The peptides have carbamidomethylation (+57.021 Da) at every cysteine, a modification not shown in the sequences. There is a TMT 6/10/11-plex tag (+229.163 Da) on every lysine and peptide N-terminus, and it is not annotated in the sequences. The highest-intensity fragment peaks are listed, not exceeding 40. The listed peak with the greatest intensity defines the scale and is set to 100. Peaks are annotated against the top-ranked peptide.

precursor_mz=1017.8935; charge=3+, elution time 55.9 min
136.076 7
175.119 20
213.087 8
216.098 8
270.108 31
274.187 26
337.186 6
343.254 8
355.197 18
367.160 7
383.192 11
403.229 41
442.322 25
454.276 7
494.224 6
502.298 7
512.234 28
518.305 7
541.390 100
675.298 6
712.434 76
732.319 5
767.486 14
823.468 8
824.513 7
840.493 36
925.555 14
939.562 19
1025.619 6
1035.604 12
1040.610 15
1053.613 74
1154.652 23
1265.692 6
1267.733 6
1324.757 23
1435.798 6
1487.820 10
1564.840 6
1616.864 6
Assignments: 541.390: b3; 712.434: y6; 1053.613: b8; 403.229: y3; 840.493: y7; 270.108: internal PDG; 512.234: internal PDGLE; 274.187: y2; 442.322: b2; 1324.757: y12; 1154.652: y10; 175.119: y1; 939.562: y8; 1040.610: y9; 767.486: b5; 925.555: b7; 1035.604: b8-H2O; 383.192: internal VPEG; 1487.820: y13; 213.087: internal PD; 216.098: internal NT; 823.468: y7-NH3; 343.254: b1; 502.298: y4; 824.513: b6; 136.076: imm. Y; 1267.733: y11; 1265.692: b10; 1435.798: b12; 1564.840: b13; 1025.619: a8; 1616.864: y14; 675.298: internal PDGLEY
Best candidate: LVVPEGTQPDGLEYGLNTVQPLVEVR (confidence 0.99)
Mods: only the fixed ones
Formula: C134[13C]4H224N33[15N]O43
Monoisotopic mass: 3050.6491 Da
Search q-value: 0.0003
Observed mass: 3050.659 Da

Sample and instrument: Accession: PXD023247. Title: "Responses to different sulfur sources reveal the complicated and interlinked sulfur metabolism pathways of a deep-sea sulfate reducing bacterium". Material from Oceanidesulfovibrio marinus was analysed. Enzyme: trypsin. Recorded with HCD fragmentation (instrument: Q Exactive Plus).